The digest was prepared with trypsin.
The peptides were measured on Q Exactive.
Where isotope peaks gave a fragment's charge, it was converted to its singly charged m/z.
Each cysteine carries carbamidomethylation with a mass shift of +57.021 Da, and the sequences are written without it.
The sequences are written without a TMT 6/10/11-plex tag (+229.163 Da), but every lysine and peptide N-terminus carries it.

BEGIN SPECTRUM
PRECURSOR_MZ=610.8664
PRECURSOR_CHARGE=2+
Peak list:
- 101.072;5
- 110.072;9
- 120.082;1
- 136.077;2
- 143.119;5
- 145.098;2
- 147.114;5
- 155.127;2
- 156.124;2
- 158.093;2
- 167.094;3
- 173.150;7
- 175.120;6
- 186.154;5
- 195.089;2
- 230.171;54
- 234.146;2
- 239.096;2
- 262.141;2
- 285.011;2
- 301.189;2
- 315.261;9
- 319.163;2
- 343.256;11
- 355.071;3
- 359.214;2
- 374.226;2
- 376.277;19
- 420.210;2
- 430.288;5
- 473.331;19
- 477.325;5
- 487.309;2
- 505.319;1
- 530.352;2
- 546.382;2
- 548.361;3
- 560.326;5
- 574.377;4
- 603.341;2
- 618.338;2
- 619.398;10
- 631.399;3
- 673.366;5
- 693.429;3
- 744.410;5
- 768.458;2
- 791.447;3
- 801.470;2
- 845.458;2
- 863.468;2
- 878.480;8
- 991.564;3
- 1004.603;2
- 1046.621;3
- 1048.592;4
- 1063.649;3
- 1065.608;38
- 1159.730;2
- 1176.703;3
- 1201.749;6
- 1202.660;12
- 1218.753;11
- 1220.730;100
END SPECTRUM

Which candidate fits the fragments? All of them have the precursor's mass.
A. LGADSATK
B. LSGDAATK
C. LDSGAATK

Answer: B (LSGDAATK). Compare the matched b and y ions: 8 for A, 12 for B and 9 for C.

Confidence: secure
Peaks accounted for: 230.171 is cleaved tag | 315.261 is a1 | 343.256 is b1 | 376.277 is y1 | 430.288 is b2 | 477.325 is y2 | 487.309 is b3 | 530.352 is y3-H2O | 548.361 is y3 | 619.398 is y4 | 673.366 is b5 | 744.410 is b6 | 791.447 is y6 | 845.458 is b7 | 878.480 is y7 | 1220.730 is precursor